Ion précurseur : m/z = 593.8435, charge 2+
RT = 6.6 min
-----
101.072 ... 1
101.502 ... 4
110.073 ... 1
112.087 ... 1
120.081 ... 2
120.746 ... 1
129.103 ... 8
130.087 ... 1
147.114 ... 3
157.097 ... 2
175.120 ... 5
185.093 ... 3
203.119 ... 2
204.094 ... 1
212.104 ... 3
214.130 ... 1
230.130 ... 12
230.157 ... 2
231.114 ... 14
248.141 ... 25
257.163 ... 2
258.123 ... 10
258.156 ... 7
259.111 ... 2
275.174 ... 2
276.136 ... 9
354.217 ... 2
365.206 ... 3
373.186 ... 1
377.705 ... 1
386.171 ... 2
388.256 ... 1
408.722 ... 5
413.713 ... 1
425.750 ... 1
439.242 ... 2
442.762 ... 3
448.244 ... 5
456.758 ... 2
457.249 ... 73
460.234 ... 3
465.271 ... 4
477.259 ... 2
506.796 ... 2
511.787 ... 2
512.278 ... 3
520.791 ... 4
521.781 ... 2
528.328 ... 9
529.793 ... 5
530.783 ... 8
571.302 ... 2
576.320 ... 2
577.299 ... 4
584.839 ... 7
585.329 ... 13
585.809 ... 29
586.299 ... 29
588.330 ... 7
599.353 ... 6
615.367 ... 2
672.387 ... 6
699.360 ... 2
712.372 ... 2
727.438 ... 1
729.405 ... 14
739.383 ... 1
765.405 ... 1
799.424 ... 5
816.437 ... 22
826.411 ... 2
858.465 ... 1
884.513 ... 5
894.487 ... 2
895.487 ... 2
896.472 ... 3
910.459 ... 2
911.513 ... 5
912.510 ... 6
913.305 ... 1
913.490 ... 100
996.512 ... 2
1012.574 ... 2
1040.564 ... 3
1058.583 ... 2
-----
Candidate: RTW[Oxidation]KPNLQK (prob. 90%)
Chemical formula: C53H87N17O14
Monoisotopic mass: 1185.6618 Da
Mass error: +8.9 ppm
Intensity explained: 20%
Bond coverage: 6 of 8
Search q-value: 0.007
Protein match: Large ribosomal subunit protein bL28 (rpmB, A0A8S0Y022)
Precursor neutral mass: 1185.672 Da
Residues whose order the peaks leave open: R1-T2, P5-N6
Assignments: y1 at 147.114, y2 at 275.174, y3 at 388.256, y5 at 599.353, y6 at 727.438, y7++ at 465.271, b2 at 258.156, b3 at 460.234, b4 at 588.330, b6 at 799.424, b7 at 912.510, b7++ at 456.758, b8 at 1040.564, b8++ at 520.791, y1-H2O at 129.103, y1-NH3 at 130.087, y2-H2O at 257.163, y8-H2O at 1012.574, b4-NH3 at 571.302, b7-H2O at 894.487, b7-NH3 at 895.487, b7-NH3++ at 448.244, b8-H2O++ at 511.787, b8-NH3++ at 512.278, a2 at 230.157, a7 at 884.513, parent-H2O++ at 584.839, parent-NH3++ at 585.329, imm Q at 101.072, imm R-NH3 at 112.087

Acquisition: Organism: Acididesulfobacillus acetoxydans. Digest: trypsin. Acquisition details: instrument Orbitrap Exploris 480, fragmentation HCD.